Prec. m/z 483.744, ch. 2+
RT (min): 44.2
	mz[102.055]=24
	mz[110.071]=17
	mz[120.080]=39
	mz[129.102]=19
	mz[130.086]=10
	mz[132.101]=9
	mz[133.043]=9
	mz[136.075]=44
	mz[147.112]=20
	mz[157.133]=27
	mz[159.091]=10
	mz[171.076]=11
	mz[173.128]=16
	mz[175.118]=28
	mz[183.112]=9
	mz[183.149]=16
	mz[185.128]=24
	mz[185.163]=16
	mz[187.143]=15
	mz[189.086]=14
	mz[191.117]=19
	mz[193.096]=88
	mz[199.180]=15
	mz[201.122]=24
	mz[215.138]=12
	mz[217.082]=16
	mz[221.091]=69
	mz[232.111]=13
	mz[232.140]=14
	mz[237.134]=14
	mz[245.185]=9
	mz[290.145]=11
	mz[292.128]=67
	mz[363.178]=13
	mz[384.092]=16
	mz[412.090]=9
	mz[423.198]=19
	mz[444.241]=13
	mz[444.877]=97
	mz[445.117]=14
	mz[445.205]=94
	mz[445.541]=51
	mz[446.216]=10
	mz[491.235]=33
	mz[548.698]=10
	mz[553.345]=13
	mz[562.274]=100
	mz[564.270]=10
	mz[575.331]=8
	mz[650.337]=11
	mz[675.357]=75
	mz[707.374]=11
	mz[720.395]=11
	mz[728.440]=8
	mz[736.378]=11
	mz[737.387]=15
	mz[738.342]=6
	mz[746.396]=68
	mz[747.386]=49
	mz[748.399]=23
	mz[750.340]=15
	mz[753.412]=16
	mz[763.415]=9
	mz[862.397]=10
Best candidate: GYALAQMGR (very strong, 99%)
Molecular formula: C41H67N13O12S | Theoretical neutral mass: 965.4753 Da | Bonds covered: 7 of 8 | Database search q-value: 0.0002 | Protein: Complement C3 (C3, P01024) | Protein positions: 1193-1201 | Cleavage: one end was not made by the enzyme | Order not shown by the fragments: G1-Y2
Fragment ions: 136.075: imm Y; 175.118: y1; 193.096: a2; 221.091: b2; 232.140: y2; 292.128: b3; 363.178: y3; 491.235: y4; 562.274: y5; 675.357: y6; 746.396: y7

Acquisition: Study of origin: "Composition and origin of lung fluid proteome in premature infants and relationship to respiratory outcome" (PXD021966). organism=Homo sapiens. Sample conditions: material: tracheal aspirate; clinical group: intubated premature infant with lung injury. Proteins were digested with trypsin. Instrument = Q Exactive; fragmentation = HCD.